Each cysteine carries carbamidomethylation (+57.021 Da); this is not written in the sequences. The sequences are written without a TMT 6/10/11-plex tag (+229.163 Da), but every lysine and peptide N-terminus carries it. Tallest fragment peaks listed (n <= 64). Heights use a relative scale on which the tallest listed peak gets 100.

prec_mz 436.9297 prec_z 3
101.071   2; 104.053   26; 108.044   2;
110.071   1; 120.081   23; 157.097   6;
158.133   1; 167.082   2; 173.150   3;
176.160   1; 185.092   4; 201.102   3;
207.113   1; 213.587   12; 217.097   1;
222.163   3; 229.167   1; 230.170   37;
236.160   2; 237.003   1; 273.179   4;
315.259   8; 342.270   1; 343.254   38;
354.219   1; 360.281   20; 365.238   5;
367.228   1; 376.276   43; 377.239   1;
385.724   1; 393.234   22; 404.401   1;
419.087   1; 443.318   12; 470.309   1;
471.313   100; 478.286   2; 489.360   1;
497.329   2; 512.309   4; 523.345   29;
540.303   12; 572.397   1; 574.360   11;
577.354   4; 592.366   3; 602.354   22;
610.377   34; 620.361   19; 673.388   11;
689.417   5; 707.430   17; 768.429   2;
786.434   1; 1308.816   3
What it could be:
1) LQMPSFK, very strong
Molecular formula: C55[13C]8H103N11[15N]2O14S
Calculated monoisotopic mass: 1307.7677 Da
Matched intensity: 74%
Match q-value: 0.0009
Taxon: Homo sapiens
Annotated peaks: 101.071 is imm. Q | 104.053 is imm. M | 120.081 is imm. F | 157.097 is internal PS-28 | 167.082 is internal PS-18 | 185.092 is internal PS | 230.170 is tag ion | 315.259 is a1 | 343.254 is b1 | 354.219 is y4(2+) | 376.276 is y1 | 443.318 is a2 | 471.313 is b2 | 523.345 is y2 | 574.360 is a3 | 592.366 is y3-18 | 602.354 is b3 | 610.377 is y3 | 689.417 is y4-18 | 707.430 is y4 | 768.429 is b5-18 | 786.434 is b5

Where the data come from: Sampled organism(s): Homo sapiens. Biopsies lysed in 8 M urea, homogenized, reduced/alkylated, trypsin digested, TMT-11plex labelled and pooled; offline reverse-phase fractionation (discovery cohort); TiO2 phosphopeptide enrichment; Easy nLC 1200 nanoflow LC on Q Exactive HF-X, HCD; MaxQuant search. Digestion of the proteins employed trypsin. Instrument used: Q Exactive HF-X. Processing: isotope clusters collapsed and converted to charge 1; other peaks left as measured.